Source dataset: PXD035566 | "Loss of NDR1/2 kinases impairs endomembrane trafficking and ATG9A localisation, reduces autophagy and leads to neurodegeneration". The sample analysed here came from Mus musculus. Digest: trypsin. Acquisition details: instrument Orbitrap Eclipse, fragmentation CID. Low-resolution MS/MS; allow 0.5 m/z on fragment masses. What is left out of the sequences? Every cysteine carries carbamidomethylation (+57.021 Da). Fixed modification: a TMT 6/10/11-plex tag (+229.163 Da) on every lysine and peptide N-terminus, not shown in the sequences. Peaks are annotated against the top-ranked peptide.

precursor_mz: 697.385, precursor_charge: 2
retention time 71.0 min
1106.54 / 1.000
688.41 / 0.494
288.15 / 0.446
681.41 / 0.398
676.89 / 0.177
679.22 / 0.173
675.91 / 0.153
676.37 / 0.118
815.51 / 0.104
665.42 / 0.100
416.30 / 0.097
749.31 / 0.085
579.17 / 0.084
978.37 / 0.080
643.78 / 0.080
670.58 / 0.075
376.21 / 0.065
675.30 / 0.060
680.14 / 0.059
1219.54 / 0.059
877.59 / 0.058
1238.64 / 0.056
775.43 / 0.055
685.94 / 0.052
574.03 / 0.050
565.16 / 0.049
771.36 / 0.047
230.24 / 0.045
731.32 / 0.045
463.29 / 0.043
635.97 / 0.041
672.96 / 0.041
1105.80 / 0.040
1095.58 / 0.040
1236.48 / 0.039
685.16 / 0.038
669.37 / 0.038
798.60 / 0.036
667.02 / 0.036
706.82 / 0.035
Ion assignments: 1106.54 b8 | 688.41 prec-H2O++ | 288.15 y2 | 815.51 y7 | 416.30 b2 | 749.31 b5 | 579.17 b3 | 978.37 y8 | 1219.54 b9 | 877.59 b6 | 731.32 b5-H2O
Ranking:
1. SVYGLQNDIR	very high
Formula: C58[13C]4H101N16[15N]O19; Theoretical neutral mass: 1392.7564 Da; Share of listed intensity explained: 53%; Cleavages seen: 6 of 9; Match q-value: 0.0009; From protein: Regulator of G-protein signaling 7 (Rgs7, O54829); Precursor neutral mass: 1392.755 Da; Residues the ladder does not order: S1-V2, G4-L5, N7-D8